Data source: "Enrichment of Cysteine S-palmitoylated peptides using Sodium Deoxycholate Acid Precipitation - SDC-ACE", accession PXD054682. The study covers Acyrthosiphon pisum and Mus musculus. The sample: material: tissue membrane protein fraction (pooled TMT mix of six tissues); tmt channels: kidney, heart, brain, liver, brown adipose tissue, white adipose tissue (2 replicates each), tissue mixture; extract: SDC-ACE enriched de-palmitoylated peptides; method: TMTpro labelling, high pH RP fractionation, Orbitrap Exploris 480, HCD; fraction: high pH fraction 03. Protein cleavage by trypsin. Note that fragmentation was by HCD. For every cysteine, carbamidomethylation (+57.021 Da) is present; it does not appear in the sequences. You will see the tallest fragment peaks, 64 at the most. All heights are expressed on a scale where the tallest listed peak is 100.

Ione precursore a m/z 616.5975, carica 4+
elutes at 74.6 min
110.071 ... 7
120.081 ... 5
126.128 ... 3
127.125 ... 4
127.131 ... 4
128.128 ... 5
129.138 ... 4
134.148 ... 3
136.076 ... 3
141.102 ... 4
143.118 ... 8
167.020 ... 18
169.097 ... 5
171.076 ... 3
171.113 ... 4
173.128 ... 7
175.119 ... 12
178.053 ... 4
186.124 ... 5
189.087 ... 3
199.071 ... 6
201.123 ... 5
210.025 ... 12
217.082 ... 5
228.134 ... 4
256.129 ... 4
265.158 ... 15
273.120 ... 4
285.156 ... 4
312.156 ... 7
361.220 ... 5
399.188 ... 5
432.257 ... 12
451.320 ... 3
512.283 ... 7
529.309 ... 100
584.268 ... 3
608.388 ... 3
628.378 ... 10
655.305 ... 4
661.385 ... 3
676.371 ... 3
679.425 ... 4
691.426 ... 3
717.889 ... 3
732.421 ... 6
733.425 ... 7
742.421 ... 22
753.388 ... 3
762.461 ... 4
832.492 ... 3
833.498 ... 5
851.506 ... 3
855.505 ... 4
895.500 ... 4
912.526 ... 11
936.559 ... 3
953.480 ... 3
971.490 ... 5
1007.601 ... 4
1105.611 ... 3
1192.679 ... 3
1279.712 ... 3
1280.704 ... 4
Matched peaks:
- y1, 175.119
- y3, 361.220
- y4, 432.257
- y5, 529.309
- y5²⁺, 265.158
- y6, 628.378
- y7, 742.421
- y8, 855.505
- y9, 912.526
- b2, 217.082
- b10, 971.490
- b13, 1280.704
- b14²⁺, 676.371
- y5-NH3, 512.283
- y9-NH3, 895.500
- y17-H2O²⁺, 851.506
- b2-H2O, 199.071
- b3-H2O, 312.156
- b4-H2O, 399.188
- b6-H2O, 584.268
- b7-H2O, 655.305
- b10-H2O, 953.480
- b15-H2O²⁺, 717.889
- a2, 189.087
- internal PA-CO, 141.102
- internal VA-CO, 143.118
- internal PA, 169.097
- internal VA, 171.113
- internal SL-CO, 173.128
- internal SL, 201.123
- internal LN, 228.134
- internal PAS, 256.129
- internal SGQ, 273.120
- internal GLN, 285.156
Best hit: ESLSGQAAARPLVATVGLNVPASVR (0.99)
Modified residues: none; Share of listed intensity explained: 68%; Cleavages seen: 12 of 24; Protein: Cytochrome b-c1 complex subunit Rieske, mitochondrial (Uqcrfs1, Q9CR68); Species: Mus musculus; Observed mass: 2462.361 Da; Residues whose order the peaks leave open: E1-S2, L3-R10, P11-V13, T15-V16, S23-V24